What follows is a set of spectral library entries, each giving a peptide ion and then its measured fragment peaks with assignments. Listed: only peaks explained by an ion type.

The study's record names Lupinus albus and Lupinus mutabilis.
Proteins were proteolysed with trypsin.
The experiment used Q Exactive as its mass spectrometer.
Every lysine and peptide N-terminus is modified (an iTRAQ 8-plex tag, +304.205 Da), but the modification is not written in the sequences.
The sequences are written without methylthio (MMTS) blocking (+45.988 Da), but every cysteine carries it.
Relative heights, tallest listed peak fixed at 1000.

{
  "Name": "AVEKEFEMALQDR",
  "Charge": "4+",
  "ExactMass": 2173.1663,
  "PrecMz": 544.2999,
  "mz": [104.056, 158.095, 175.119, 249.126, 266.150, 273.123, 277.120, 290.148, 305.213, 332.130, 348.255, 367.190, 376.250, 401.180, 418.207, 447.323, 475.319, 514.265, 518.834, 531.291, 562.352, 574.354, 583.355, 602.328, 604.367, 656.888, 691.394, 721.410, 733.367, 790.465, 838.461, 844.391, 862.405, 1009.474],
  "i": [139, 55, 357, 98, 22, 21, 134, 64, 206, 19, 28, 23, 720, 80, 267, 42, 345, 43, 588, 456, 117, 29, 1000, 556, 109, 243, 52, 557, 605, 31, 32, 81, 341, 155],
  "label": ["Imm-M", "y1-NH3", "y1", "internal EF-CO", "y4++", "y2-NH3", "internal EF", "y2", "tag ion", "internal EMA", "a1", "y6++", "b1", "y3-NH3", "y3", "a2", "b2", "y4-NH3", "b4++", "y4", "internal EK", "b5-H2O++", "b5++", "y5", "b3", "b6++", "internal EKE", "b7++", "y6", "internal VEKE", "internal EKEF", "y7-H2O", "y7", "y8"]
}
Reliability: 99%

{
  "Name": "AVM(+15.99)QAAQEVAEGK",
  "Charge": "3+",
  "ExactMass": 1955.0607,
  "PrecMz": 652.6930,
  "mz": [305.211, 376.242, 451.317, 475.318, 508.340, 620.358, 622.343, 637.377, 708.421, 750.410, 807.496, 821.451, 892.485, 1020.543, 1149.590],
  "i": [437, 306, 1000, 326, 578, 168, 141, 311, 445, 183, 124, 255, 312, 112, 150],
  "label": ["tag ion", "b1", "y1", "b2", "y2", "y3-NH3", "b3", "y3", "y4", "b4", "y5", "b5", "b6", "b7", "b8"]
}
Reliability: 99%

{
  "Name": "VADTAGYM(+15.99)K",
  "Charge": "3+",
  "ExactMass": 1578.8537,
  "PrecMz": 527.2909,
  "mz": [267.682, 299.681, 305.212, 349.213, 376.286, 381.213, 404.281, 451.317, 475.318, 534.354, 590.344, 598.353, 673.382, 691.394, 734.436, 744.416, 754.443, 762.429, 819.450, 982.513],
  "i": [353, 232, 384, 130, 110, 116, 959, 1000, 330, 485, 757, 539, 343, 439, 73, 78, 224, 249, 913, 88],
  "label": ["y2-CH4SO++", "y2++", "tag ion", "y3-CH4SO++", "a1", "y3++", "b1", "y1", "b2", "y2-CH4SO", "b3", "y2", "b4-H2O", "b4", "a5", "b5-H2O", "y4-CH4SO", "b5", "b6", "b7"]
}
Reliability: 99%

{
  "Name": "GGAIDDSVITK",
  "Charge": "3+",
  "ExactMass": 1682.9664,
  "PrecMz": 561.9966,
  "mz": [276.689, 305.212, 362.234, 419.256, 451.317, 462.300, 490.293, 552.366, 603.376, 665.450, 718.404, 833.429, 902.451, 920.462, 991.535, 1001.522, 1019.533],
  "i": [42, 184, 89, 115, 931, 83, 589, 1000, 353, 562, 300, 367, 689, 613, 108, 123, 319],
  "label": ["y2++", "tag ion", "b1", "b2", "y1", "a3", "b3", "y2", "b4", "y3", "b5", "b6", "b7-H2O", "b7", "a8", "b8-H2O", "b8"]
}
Reliability: 99%

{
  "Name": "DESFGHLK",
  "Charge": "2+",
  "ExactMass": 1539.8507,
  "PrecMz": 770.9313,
  "mz": [305.212, 420.239, 451.318, 489.235, 521.288, 545.777, 549.283, 564.404, 636.315, 701.463, 755.385, 758.482, 761.926, 783.383, 840.404, 905.551, 949.471, 977.462, 992.578, 1090.549, 1103.616, 1121.622],
  "i": [162, 1000, 700, 297, 126, 66, 360, 392, 203, 156, 133, 259, 267, 236, 478, 112, 325, 654, 235, 359, 91, 310],
  "label": ["tag ion", "b1", "y1", "b6++", "a2", "b7++", "b2", "y2", "b3", "y3", "a4", "y4", "prec-H2O++", "b4", "b5", "y5", "a6", "b6", "y6", "b7", "y7-H2O", "y7"]
}
Reliability: 99%

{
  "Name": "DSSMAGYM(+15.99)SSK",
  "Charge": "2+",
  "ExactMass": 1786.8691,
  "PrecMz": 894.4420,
  "mz": [136.074, 305.213, 420.240, 451.319, 507.272, 538.350, 594.304, 625.383, 697.349, 725.340, 796.382, 853.411, 862.442, 885.427, 928.498, 988.467, 1016.464, 1099.497, 1304.639],
  "i": [78, 71, 271, 89, 47, 82, 68, 52, 33, 95, 108, 129, 1000, 62, 59, 102, 101, 39, 66],
  "label": ["Imm-Y", "tag ion", "b1", "y1", "b2", "y2", "b3", "y3", "a4", "b4", "b5", "b6", "prec-CH4SO++", "prec-H2O++", "y6-CH4SO", "a7", "b7", "b8-CH4SO", "y10-CH4SO"]
}
Reliability: 99%